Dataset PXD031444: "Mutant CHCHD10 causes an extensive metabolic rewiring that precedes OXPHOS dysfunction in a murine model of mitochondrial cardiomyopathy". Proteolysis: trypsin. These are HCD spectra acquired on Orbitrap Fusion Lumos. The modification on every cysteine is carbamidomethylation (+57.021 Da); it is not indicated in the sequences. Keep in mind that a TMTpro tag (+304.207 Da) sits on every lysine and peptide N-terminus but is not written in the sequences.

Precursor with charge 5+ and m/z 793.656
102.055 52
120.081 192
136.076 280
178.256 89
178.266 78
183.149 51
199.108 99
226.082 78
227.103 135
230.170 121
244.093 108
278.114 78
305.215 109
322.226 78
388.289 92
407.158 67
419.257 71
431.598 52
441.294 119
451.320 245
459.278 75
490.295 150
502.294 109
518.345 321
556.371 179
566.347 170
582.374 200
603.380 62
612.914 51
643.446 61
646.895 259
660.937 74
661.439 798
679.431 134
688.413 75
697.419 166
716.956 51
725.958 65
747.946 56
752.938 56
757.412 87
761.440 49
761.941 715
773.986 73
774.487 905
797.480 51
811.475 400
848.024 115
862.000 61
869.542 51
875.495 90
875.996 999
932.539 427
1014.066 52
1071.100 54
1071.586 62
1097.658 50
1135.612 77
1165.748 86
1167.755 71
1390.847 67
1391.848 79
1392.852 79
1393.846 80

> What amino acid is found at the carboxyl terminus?
Lysine, written K.

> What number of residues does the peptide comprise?
A total of 23 residues.

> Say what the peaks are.
451.320 [y1]; 566.347 [y2]; 679.431 [y3]; 556.371 [y4^2]; 612.914 [y5^2]; 661.439 [y6^2]; 441.294 [y6^3]; 725.958 [y7^2]; 774.487 [y8^2]; 848.024 [y9^2]; 419.257 [b1]; 490.295 [b2]; 603.380 [b3]; 518.345 [b4^2]; 582.374 [b5^2]; 646.895 [b6^2]; 697.419 [b7^2]; 761.941 [b8^2]; 811.475 [b9^2]; 875.996 [b10^2]; 932.539 [b11^2]; 1014.066 [b12^2]; 1071.100 [b13^2]; 1135.612 [b14^2]; 716.956 [y7-H2O^2]; 688.413 [b7-H2O^2]; 752.938 [b8-H2O^2]; 199.108 [int(PE-CO)]; 226.082 [int(NE-H2O)]; 227.103 [int(PE)]; 244.093 [int(NE)]; 278.114 [int(YN)]; 407.158 [int(YNE)]; 643.446 [int(PIK)]; 869.542 [int(PEPIK)]; 102.055 [imm E]; 120.081 [imm F]; 136.076 [imm Y]; 305.215 [intact tag]

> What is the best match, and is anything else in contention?
NALKQETEVELYNEFPEPIKLDK (99%)

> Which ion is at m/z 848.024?
The identity of the m/z 848.024 peak is y9^2: the last 9 residues (FPEPIKLDK), charge 2+.

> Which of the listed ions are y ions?
y1, y2, y3, y4, y5, y6, y7, y8 and y9.

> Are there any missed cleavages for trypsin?
The number of missed sites is 2: after K4 and K20.